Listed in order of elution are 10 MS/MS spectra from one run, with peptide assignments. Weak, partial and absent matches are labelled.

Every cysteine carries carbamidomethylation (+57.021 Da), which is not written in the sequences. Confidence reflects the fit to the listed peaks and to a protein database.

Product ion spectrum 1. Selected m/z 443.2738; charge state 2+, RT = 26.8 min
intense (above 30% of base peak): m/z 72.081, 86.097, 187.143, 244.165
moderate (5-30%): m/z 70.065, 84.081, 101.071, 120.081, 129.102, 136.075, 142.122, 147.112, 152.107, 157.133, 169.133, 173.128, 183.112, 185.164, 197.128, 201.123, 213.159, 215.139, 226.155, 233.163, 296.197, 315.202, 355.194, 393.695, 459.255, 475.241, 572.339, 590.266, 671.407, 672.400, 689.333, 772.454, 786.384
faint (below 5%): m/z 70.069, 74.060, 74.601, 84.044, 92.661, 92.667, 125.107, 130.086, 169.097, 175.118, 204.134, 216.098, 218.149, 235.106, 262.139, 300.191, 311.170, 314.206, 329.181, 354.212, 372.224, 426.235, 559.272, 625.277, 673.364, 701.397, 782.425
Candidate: LTVLSQPK
Certainty: very high
Chemical formula: C40H72N10O12; Error: -0.1 ppm; Intensity explained: 73%; Bonds covered: 7 of 7; Protein: Immunoglobulin lambda-like polypeptide 1 (IGLL1, P15814); Specificity: one end was not made by the enzyme
Annotated peaks:
mz,ion
70.065,imm. P
72.081,imm. V
74.060,imm. T
84.044,imm. Q-NH3
84.081,imm. K-NH3
86.097,imm. L/I
101.071,imm. Q
129.102,y1-H2O
130.086,y1-NH3
147.112,y1
173.128,int. TV-CO
183.112,int. TV-H2O
185.164,int. VL-CO
187.143,a2
197.128,b2-H2O
201.123,int. TV
213.159,int. VL
215.139,b2
216.098,int. SQ
226.155,y2-H2O
244.165,y2
296.197,b3-H2O
300.191,int. VLS
311.170,int. LSQ-H2O
314.206,b3
329.181,int. LSQ
354.212,y3-H2O
355.194,y3-NH3
372.224,y3
426.235,int. LSQP
459.255,y4
572.339,y5
671.407,y6
772.454,y7

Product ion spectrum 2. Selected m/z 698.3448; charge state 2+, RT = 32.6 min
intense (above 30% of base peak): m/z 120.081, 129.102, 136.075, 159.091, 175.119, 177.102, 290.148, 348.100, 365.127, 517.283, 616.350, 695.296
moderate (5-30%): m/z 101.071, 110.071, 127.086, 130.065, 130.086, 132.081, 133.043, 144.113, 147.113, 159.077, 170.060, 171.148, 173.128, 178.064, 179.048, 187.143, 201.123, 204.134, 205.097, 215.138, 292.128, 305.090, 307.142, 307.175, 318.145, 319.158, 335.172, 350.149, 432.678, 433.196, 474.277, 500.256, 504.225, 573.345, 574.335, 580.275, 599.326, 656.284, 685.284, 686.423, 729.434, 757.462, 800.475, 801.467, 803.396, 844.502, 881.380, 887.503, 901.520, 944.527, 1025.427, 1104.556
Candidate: GFSCGSAIVGGGK[+43.0058]R
Certainty: high
Chemical formula: C57H94N20O19S; Error: +1.8 ppm; Intensity explained: 32%; Bonds covered: 9 of 13; Protein: Keratin, type II cytoskeletal 4 (KRT4, P19013)
Annotated peaks:
mz,ion
120.081,imm. F
133.043,imm. C(cam)
175.119,y1
177.102,a2
205.097,b2
292.128,b3
305.090,int. SCG
500.256,y5-NH3
517.283,y5
599.326,y6-NH3
616.350,y6
729.434,y7
800.475,y8
887.503,y9
944.527,y10
1104.556,y11

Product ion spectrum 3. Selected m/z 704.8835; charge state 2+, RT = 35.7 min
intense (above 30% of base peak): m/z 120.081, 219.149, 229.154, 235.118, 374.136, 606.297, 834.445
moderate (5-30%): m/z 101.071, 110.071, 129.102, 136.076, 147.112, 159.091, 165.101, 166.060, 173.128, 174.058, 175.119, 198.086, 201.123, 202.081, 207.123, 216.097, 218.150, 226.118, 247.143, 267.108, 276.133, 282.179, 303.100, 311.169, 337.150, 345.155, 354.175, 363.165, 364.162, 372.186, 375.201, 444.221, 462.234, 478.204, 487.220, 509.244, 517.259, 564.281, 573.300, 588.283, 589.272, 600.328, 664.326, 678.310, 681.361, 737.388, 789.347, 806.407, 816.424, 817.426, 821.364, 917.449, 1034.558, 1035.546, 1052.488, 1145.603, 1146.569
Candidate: VFQSLPHENKPL
Certainty: very high
Chemical formula: C65H101N17O18; Error: +1.0 ppm; Intensity explained: 57%; Bonds covered: 7 of 11; Protein: Cystatin-B (CSTB, P04080); Specificity: one end was not made by the enzyme
Annotated peaks:
mz,ion
101.071,imm. Q
110.071,imm. H
120.081,imm. F
219.149,a2
229.154,y2
247.143,b2
345.155,int. FQS-H2O
354.175,int. ENK-H2O
363.165,int. FQS
364.162,int. PHE
372.186,int. ENK
375.201,b3
444.221,b4-H2O
462.234,b4
478.204,int. PHEN
509.244,int. HENK
573.300,y10-NH3^2
600.328,y5
606.297,int. PHENK
737.388,y6
816.424,y7-H2O
817.426,y7-NH3
834.445,y7
1034.558,y9
1145.603,y10-NH3

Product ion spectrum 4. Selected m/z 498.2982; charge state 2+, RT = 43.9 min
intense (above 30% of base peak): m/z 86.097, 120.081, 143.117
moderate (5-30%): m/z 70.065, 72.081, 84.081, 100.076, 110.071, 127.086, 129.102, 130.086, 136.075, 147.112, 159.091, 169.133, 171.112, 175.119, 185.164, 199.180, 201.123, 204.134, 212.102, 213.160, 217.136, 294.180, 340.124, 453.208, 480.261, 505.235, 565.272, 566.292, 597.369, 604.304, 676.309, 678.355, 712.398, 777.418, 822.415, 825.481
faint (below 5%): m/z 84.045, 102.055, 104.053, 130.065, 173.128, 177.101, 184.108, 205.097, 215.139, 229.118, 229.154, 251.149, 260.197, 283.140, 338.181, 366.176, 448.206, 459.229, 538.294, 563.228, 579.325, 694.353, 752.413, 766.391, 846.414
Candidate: GLLDSHLIK
Certainty: moderate
Annotated peaks:
mz,ion
84.081,imm. K-NH3
86.097,imm. L/I
110.071,imm. H
129.102,y1-H2O
130.086,y1-NH3
143.117,a2
147.112,y1
171.112,b2
260.197,y2
338.181,int. SHL
340.124,int. DSH
453.208,int. LDSH
597.369,y5
712.398,y6
825.481,y7

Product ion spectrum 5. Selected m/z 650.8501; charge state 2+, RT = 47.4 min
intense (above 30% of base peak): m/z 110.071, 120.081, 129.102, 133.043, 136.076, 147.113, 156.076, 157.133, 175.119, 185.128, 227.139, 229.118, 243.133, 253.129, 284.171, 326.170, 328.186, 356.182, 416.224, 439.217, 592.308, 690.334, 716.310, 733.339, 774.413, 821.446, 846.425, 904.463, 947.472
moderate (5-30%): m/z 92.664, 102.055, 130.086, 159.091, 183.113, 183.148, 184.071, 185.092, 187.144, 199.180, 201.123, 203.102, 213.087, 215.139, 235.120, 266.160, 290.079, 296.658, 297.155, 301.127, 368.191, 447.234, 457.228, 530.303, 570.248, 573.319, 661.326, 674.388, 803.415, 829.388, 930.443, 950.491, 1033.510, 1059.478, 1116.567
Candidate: ALNS[+27.9949]IIDVYHK
Certainty: low
Annotated peaks:
mz,ion
110.071,imm. H
129.102,y1-H2O
130.086,y1-NH3
136.076,imm. Y
147.113,y1
157.133,a2
185.128,b2
266.160,y2-H2O
284.171,y2
447.234,y3
661.326,y5
774.413,y6
1116.567,y9

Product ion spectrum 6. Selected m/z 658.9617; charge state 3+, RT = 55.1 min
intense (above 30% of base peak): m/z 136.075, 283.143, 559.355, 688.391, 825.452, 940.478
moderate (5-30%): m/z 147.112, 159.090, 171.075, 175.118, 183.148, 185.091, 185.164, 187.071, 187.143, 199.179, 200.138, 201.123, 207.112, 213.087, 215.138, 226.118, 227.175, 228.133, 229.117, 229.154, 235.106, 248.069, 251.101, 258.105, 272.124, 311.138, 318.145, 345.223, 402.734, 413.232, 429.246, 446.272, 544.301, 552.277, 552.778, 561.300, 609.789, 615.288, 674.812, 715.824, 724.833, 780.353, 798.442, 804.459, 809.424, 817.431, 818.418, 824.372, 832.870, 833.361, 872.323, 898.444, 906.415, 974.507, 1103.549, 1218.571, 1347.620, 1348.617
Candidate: YFS[+27.9949]TTEDYDHEITGLR
Certainty: low
Other contenders: YFST[+27.9949]TEDYDHEITGLR - very low
Protein: Pancreatic adenocarcinoma up-regulated factor (ZG16B, Q96DA0)
Annotated peaks (top candidate):
mz,ion
136.075,imm. Y
175.118,y1
187.143,int. IT-CO
215.138,int. IT
283.143,a2
311.138,b2
345.223,y3
413.232,y7^2
429.246,y4-NH3
446.272,y4
552.277,y9^2
552.778,y9^2 iso1
559.355,y5
609.789,y10^2
688.391,y6
715.824,y12-H2O^2
724.833,y12^2
825.452,y7
832.870,y14^2
872.323,b7
906.415,y15^2
940.478,y8
1103.549,y9
1218.571,y10
1347.620,y11
1348.617,y11 iso1

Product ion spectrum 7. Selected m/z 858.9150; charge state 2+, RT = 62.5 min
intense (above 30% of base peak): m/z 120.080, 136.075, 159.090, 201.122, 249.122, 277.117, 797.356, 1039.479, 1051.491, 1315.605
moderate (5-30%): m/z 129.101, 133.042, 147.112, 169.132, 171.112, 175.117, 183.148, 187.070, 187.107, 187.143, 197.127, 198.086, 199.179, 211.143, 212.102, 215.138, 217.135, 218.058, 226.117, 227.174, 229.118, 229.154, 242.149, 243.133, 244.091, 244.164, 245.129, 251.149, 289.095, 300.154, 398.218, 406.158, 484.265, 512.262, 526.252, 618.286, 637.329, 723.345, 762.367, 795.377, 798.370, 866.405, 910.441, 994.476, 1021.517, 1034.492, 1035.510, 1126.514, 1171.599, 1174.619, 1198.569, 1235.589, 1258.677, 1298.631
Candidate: FLHNPDAAQGFVGCAL
Certainty: moderate
Annotated peaks:
mz,ion
120.080,imm. F
133.042,imm. C(cam)
289.095,int. GCA
398.218,b3
484.265,a4
512.262,b4
526.252,b10^2
723.345,y7
795.377,b7
866.405,b8
994.476,b9
1051.491,b10
1198.569,b11

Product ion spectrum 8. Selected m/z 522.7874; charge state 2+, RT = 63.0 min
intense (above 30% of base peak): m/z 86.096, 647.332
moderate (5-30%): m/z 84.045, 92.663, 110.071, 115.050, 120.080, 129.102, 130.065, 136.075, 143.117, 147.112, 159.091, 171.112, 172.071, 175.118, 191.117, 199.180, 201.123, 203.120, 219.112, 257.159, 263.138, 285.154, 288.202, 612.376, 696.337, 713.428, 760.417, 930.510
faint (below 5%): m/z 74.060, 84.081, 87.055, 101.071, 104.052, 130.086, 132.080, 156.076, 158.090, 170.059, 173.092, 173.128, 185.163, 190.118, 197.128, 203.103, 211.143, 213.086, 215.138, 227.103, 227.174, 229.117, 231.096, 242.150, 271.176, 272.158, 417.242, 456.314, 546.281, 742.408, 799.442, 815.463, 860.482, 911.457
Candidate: [+43.0058]-AGLLTEEIR
Certainty: high
Chemical formula: C44H77N13O16; Error: -0.8 ppm; Intensity explained: 58%; Bonds covered: 8 of 8; Protein: Alpha-2-macroglobulin-like protein 1 (A2ML1, A8K2U0)
Annotated peaks:
mz,ion
74.060,imm. T
84.045,imm. E-H2O
86.096,imm. L/I
87.055,a1
115.050,b1
143.117,int. GL-CO
158.090,y1-NH3
171.112,int. GL
172.071,b2
175.118,y1
197.128,int. LT-H2O
199.180,int. LL-CO
203.103,int. TE-CO
213.086,int. TE-H2O
215.138,int. LT
227.174,int. LL
231.096,int. TE
257.159,a3
271.176,y2-NH3
285.154,b3
288.202,y2
417.242,y3
546.281,y4
647.332,y5
742.408,y6-H2O
760.417,y6
930.510,y8

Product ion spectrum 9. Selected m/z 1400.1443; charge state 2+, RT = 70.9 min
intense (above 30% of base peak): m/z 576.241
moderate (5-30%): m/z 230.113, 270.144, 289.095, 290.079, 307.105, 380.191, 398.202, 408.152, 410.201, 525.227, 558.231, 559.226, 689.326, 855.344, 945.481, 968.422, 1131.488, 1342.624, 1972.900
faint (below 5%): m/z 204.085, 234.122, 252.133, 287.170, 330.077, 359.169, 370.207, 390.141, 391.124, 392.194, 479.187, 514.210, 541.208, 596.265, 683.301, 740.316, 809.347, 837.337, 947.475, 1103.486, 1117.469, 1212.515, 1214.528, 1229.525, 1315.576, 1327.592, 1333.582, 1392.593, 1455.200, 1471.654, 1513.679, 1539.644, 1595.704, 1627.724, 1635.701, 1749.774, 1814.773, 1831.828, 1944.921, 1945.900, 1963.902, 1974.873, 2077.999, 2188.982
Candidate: NFPPSQDASGDLYTTSSQLTLPATQC
Certainty: high
Chemical formula: C119H183N31O45S; Error: +1.3 ppm; Intensity explained: 60%; Bonds covered: 8 of 25; Specificity: one end was not made by the enzyme
Annotated peaks:
mz,ion
230.113,int. TQ
234.122,a2
252.133,int. PAT-H2O
270.144,int. PAT
289.095,y2-H2O
290.079,y2-NH3
307.105,y2
359.169,b3
390.141,y3-H2O
391.124,y3-NH3
398.202,int. PATQ
408.152,y3
410.201,int. PPSQ
479.187,y4
525.227,int. PPSQD
558.231,y5-H2O
576.241,y5
596.265,int. PPSQDA
689.326,y6
1212.515,b12-NH3
1229.525,b12
1392.593,b13

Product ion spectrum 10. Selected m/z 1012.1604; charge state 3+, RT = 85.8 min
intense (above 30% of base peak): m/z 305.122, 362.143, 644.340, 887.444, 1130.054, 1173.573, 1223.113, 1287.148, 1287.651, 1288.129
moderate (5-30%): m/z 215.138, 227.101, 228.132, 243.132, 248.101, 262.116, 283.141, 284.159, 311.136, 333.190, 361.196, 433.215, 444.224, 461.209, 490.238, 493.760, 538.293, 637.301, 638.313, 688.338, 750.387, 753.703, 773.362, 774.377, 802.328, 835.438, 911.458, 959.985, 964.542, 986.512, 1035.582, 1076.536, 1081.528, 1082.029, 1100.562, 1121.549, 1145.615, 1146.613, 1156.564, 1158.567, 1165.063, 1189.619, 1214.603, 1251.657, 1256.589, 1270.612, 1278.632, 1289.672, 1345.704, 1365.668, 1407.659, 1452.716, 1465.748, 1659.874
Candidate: no peptide assigned

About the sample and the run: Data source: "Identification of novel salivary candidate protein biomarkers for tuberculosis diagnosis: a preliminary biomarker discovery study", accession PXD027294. Material from Homo sapiens was analysed. Salivary proteins methanol/chloroform precipitated, FASP trypsin digestion, C18 desalting; nanoLC C18 (60 min 6-40% acetonitrile gradient) on Q Exactive Orbitrap, top-10 data-dependent acquisition, positive mode. Conditions of this sample: material: saliva. The proteins were cleaved with trypsin. Instrument: Q Exactive; fragmentation: HCD.